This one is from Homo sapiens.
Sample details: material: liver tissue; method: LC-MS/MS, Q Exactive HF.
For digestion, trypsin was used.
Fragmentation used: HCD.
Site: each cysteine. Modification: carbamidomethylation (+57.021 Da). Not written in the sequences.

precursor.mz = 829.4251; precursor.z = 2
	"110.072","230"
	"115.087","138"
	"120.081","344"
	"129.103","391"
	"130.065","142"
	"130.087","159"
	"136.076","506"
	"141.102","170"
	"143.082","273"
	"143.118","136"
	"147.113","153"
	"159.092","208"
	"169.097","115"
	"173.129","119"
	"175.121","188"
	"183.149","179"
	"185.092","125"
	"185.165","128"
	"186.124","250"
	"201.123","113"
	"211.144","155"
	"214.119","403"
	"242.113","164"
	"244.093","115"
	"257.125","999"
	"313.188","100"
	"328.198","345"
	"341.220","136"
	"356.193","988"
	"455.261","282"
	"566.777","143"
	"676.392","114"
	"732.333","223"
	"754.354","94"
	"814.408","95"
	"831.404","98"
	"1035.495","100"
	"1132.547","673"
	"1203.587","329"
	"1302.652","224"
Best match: (carb)-VNVVAPGFVHTDMTK
Confidence: 99%
Chemical formula: C73H116N20O22S
Error: +3.8 ppm
Matched intensity: 72%
Source protein: 3-oxoacyl-[acyl-carrier-protein] reductase (CBR4, Q8N4T8)
Measured neutral mass: 1656.836 Da
Marked peaks:
147.113,y(1)
732.333,y(6)
831.404,y(7)
1035.495,y(9)
1132.547,y(10)
566.777,y(10)++
1203.587,y(11)
1302.652,y(12)
143.082,b(1)
257.125,b(2)
356.193,b(3)
455.261,b(4)
129.103,y(1)-H2O
130.087,y(1)-NH3
115.087,a(1)
328.198,a(3)
141.102,int. AP-CO
169.097,int. AP
186.124,int. NV-CO
214.119,int. NV
313.188,int. NVV
110.072,H immonium
120.081,F immonium